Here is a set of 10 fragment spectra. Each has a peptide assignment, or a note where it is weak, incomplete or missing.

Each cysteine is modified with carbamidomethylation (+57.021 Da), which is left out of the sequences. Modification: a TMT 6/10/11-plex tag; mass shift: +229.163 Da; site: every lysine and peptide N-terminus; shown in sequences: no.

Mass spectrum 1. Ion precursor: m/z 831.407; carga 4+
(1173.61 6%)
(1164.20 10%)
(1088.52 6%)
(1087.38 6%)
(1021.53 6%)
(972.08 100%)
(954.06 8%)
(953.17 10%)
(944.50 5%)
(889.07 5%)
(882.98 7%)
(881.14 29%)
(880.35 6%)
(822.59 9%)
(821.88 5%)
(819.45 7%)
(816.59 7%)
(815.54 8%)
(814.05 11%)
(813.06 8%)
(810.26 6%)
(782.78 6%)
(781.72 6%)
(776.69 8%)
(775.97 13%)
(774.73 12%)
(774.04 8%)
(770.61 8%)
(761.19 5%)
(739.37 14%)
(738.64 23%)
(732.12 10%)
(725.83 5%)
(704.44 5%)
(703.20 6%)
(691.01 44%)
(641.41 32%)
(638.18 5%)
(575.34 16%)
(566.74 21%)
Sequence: VMSEMLTEMVPGQEDSSDLELLQELNR 60%
Precursor neutral mass: 3321.599 Da
Annotation:
641.41 b9++ or y5-H2O
691.01 b10++
739.37 b11++
972.08 y17++

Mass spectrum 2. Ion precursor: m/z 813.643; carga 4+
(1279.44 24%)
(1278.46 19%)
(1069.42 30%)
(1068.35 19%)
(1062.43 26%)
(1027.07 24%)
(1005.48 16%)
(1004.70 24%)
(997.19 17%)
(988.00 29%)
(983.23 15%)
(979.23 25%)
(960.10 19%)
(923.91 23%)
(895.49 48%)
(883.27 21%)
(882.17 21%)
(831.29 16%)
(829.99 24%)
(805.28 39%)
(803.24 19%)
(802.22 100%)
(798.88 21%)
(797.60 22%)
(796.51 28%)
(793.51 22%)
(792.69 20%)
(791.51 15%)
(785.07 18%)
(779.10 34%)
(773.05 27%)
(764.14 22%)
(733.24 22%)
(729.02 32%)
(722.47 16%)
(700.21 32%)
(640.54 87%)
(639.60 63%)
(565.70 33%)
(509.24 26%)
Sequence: EAQAAMEGLNGQDLMGQPISVDWCFVR 90%
Monoisotopic mass: 3250.5412 Da; Bond coverage: 8 of 26; Precursor neutral mass: 3250.543 Da
Annotation:
700.21 b5
764.14 b13-H2O++
773.05 b13++
831.29 b6
882.17 y6
923.91 b16++
1004.70 y17++
1027.07 b18-H2O++
1068.35 y8
1278.46 y10

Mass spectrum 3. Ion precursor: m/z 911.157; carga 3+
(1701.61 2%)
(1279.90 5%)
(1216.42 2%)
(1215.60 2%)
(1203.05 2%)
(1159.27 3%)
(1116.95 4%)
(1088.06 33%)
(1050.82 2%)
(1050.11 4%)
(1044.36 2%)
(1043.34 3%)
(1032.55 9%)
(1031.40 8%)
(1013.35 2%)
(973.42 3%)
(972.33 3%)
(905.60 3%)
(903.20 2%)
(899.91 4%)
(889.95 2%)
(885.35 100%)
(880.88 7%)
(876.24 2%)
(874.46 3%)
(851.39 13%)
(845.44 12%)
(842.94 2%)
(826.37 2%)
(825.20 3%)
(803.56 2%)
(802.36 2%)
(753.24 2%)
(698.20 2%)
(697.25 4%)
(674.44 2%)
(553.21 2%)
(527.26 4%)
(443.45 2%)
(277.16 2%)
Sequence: VVVFQTQPVAENFAFQGSHLQR 99%
Monoisotopic mass: 2730.4445 Da; Bond coverage: 9 of 21; Protein's organism: Mus musculus; Precursor neutral mass: 2730.449 Da
Annotation:
527.26 b3
553.21 y4
674.44 b4
697.25 y6
698.20 y6 iso1
802.36 b5
825.20 y7
845.44 b13++
851.39 y15++
880.88 b14++
885.35 b6-H2O
972.33 y8
1031.40 b7
1043.34 y9
1044.36 y9 iso1

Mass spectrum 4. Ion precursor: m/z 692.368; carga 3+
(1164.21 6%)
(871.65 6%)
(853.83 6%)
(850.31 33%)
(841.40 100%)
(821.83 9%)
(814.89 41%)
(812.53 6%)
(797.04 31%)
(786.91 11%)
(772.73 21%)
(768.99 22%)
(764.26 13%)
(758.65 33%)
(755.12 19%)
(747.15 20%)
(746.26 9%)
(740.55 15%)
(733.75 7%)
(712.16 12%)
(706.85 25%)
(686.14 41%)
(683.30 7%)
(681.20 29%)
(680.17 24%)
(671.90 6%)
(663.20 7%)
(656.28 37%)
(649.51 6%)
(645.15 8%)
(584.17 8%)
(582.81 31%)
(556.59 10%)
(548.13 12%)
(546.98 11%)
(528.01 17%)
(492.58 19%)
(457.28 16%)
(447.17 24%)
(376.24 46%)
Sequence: LLNCSEFAFTDTAK 90%
Monoisotopic mass: 2074.0811 Da; Bond coverage: 7 of 13; Protein's organism: Mus musculus; Precursor neutral mass: 2074.082 Da
Annotation:
376.24 y1
447.17 y2
546.98 b7++
548.13 y3
582.81 b8++
645.15 y4-H2O
656.28 b9++
663.20 y4
686.14 p-H2O+++
706.85 b10++
712.16 b4-H2O
746.26 y5-H2O
764.26 y5
814.89 b12++
841.40 b13-H2O++
850.31 b13++

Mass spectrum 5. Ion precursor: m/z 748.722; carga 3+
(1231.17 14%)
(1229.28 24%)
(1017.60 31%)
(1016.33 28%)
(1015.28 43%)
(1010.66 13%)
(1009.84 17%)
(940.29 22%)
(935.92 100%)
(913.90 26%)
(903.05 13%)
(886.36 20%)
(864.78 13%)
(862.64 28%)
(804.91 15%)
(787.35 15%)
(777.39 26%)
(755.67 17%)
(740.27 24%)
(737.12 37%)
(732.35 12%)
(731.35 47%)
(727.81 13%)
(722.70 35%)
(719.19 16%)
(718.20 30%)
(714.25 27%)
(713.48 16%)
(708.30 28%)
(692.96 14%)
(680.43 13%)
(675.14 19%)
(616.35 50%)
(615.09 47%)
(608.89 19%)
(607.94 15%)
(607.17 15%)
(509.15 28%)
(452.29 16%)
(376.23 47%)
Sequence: VDFSPQLPYNYAVTASSR 60%
Precursor neutral mass: 2243.144 Da
Annotation:
615.09 y11++
777.39 b11++
862.64 b13++
886.36 b6-NH3

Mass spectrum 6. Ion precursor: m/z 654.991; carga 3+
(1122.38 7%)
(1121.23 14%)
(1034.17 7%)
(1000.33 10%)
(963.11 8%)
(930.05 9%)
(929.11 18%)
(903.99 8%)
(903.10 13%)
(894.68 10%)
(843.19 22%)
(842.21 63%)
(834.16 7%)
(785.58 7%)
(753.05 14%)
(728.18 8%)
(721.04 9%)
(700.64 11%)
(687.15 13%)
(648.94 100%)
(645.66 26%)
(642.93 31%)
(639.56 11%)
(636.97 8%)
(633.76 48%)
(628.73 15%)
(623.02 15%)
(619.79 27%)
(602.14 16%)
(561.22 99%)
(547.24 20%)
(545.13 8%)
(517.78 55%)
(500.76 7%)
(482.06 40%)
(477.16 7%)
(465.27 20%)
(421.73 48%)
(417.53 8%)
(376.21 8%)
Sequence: NCGCLEASPSLEQLR 99%
Monoisotopic mass: 1961.9502 Da; Bond coverage: 7 of 14; Protein's organism: Mus musculus; Precursor neutral mass: 1961.951 Da
Annotation:
417.53 b5++
421.73 y7++
465.27 y8++
482.06 b6++
500.76 y9++
517.78 b7++
545.13 y4
561.22 b8++
648.94 p-H2O+++
700.64 b11-H2O++
721.04 b4
728.18 y6-NH3
834.16 b5
842.21 y7
843.19 y7 iso1
894.68 b14++
963.11 b6
1000.33 y9
1034.17 b7
1121.23 b8
1122.38 b8 iso1

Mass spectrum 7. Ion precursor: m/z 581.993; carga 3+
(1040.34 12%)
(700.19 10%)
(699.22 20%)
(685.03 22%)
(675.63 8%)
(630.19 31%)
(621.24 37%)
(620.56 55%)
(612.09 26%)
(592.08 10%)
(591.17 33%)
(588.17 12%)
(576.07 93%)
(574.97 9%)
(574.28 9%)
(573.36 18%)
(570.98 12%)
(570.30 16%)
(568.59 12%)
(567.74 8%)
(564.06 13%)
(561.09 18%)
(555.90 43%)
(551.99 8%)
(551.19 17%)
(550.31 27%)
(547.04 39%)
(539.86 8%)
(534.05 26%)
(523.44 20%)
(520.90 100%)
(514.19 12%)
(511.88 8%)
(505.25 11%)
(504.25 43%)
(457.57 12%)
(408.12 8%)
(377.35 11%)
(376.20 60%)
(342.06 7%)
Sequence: ANGINPEDLSQK 90%
Monoisotopic mass: 1742.9569 Da; Bond coverage: 5 of 11; Precursor neutral mass: 1742.957 Da
Annotation:
376.20 y1
377.35 y1 iso1
504.25 y2
505.25 y2 iso1
511.88 b8-H2O++
514.19 y7-H2O++
520.90 b8++
523.44 y7++
576.07 p-H2O+++
591.17 y3
592.08 y3 iso1
620.56 b10++
675.63 b11-H2O++
685.03 b11++
699.22 b5
700.19 b5 iso1
1040.34 b8

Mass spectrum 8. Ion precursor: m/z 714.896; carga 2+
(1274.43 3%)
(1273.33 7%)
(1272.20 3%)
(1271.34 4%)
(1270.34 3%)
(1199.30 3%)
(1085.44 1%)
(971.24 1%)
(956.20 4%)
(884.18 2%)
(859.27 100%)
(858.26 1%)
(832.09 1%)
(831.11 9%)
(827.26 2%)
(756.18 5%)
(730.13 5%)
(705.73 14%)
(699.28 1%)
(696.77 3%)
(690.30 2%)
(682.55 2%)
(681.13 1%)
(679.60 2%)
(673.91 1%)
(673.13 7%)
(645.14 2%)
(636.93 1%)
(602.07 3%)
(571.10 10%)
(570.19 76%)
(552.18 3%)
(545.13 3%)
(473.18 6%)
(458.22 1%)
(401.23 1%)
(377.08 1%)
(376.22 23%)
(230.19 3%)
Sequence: GGGGSGAGEPPK 99%
Monoisotopic mass: 1427.7774 Da; Bond coverage: 7 of 11; Protein's organism: Mus musculus; Precursor neutral mass: 1427.777 Da
Annotation:
376.22 y1
377.08 y1 iso1
473.18 y2
545.13 b5
552.18 y3-H2O
570.19 y3
571.10 y3 iso1
602.07 b6
673.13 b7
699.28 y4
705.73 p-H2O++
730.13 b8
756.18 y5
831.11 a9
859.27 b9
956.20 b10

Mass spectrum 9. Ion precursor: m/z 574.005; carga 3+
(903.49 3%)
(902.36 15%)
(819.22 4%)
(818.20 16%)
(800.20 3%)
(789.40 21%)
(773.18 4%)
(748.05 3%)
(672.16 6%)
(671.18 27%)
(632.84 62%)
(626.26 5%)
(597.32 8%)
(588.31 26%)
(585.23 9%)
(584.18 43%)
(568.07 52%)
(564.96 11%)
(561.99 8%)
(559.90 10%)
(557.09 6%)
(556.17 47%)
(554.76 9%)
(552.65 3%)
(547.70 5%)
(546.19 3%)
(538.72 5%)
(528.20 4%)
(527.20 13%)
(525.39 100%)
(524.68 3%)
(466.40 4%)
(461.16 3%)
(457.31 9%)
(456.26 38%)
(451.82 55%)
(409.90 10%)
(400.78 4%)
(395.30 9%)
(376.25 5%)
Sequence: SLPVYIFSGAPLAR 99%
Monoisotopic mass: 1718.9922 Da; Bond coverage: 6 of 13; Protein's organism: Mus musculus; Precursor neutral mass: 1718.993 Da
Annotation:
395.30 b5++
409.90 y8++
451.82 b6++
456.26 y4
457.31 y4 iso1
466.40 y9++
525.39 b7++
527.20 y5 or b3
547.70 y10++
559.90 b8-H2O++
568.07 p-H2O+++
584.18 y6
585.23 y6 iso1
588.31 b9-H2O++ or y11-H2O++
597.32 y11++ or b9++
626.26 b4
632.84 b10++
671.18 y7
672.16 y7 iso1
789.40 b5
818.20 y8
819.22 y8 iso1
902.36 b6
903.49 b6 iso1

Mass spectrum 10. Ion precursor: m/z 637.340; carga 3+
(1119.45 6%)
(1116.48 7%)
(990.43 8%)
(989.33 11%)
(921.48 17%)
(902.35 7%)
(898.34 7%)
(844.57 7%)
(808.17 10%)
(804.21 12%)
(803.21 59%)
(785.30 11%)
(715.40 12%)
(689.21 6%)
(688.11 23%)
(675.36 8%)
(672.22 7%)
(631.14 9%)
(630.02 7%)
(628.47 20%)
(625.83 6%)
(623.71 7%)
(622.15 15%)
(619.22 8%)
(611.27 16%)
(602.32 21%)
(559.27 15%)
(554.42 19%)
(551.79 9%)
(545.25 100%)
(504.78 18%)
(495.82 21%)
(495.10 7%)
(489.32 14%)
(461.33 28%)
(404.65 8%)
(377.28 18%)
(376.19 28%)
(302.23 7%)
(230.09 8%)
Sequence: TSNYLISVDPTDLSR 90%
Monoisotopic mass: 1908.9996 Da; Bond coverage: 5 of 14; Protein's organism: Mus musculus; Precursor neutral mass: 1908.998 Da
Annotation:
404.65 b5++
461.33 b6++
495.10 y9++
504.78 b7++
545.25 b8-H2O++
551.79 y10++
554.42 b8++
631.14 p-H2O+++
688.11 y6
689.21 y6 iso1
803.21 y7
804.21 y7 iso1
808.17 b5
902.35 y8
921.48 b6
989.33 y9
990.43 y9 iso1

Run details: The sample is from Mus musculus. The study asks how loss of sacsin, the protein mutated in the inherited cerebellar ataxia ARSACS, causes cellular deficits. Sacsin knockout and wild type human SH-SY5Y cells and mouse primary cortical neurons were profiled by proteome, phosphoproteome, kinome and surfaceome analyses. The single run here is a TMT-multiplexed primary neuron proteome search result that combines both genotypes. The proteins were cleaved with trypsin. Fragmentation used: CID. Fragment masses are of low resolution, good to about 0.5 m/z.